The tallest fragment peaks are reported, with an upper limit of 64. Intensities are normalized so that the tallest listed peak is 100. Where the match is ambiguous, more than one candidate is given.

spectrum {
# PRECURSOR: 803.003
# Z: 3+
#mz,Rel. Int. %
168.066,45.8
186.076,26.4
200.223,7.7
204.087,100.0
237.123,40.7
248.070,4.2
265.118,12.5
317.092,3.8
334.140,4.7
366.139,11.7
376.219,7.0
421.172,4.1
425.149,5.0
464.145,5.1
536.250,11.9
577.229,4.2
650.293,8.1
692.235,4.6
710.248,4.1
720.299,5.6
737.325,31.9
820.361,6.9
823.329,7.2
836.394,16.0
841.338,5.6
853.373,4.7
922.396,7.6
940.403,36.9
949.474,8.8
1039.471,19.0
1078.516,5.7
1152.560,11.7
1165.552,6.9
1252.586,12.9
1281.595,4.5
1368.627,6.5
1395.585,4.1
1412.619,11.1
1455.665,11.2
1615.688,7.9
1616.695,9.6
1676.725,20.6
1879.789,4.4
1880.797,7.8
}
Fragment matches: y3 at 376.219 | y4 at 536.250 | y5 at 650.293 | y6 at 737.325 | y7 at 836.394 | y8 at 949.474 | y9 at 1078.516 | y10 at 1165.552 | y11 at 1252.586 | y12 at 1412.619 | b2 at 265.118 | b3 at 425.149 | b7 at 841.338 | b8 at 940.403 | y6-NH3 at 720.299 | y12-NH3 at 1395.585 | b6-H2O at 710.248 | b7-H2O at 823.329 | b8-H2O at 922.396 | a2 at 237.123 | HexNAc-2H2O oxonium at 168.066 | HexNAc-H2O oxonium at 186.076 | HexNAc oxonium at 204.087 | HexHexNAc oxonium at 366.139 | Y0 at 1676.725 | Y1 at 1879.789 | int. C(cam)S at 248.070 | int. C(cam)SSE at 464.145 | Y1 M+1 at 1880.797
Sequences that fit:
- TYC(cam)SSELVSN(HexNAc2Hex2)C(cam)TQK	fairly confident, 90%
Modified residues: carbamidomethylation on C3, an N-glycan of composition HexNAc2Hex2 on N10 and carbamidomethylation on C11
Theoretical neutral mass: 2405.9826 Da
Intensity explained: 81%
Bonds covered: 10 of 13
Taxon: Rattus norvegicus
Stretches of unproven order: T1-Y2, T12-K14

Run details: In terms of species, the sample is from Rattus norvegicus. Conditions of this sample: method: nanoLC-MS/MS, data-dependent acquisition, label-free. Proteins were proteolysed with trypsin.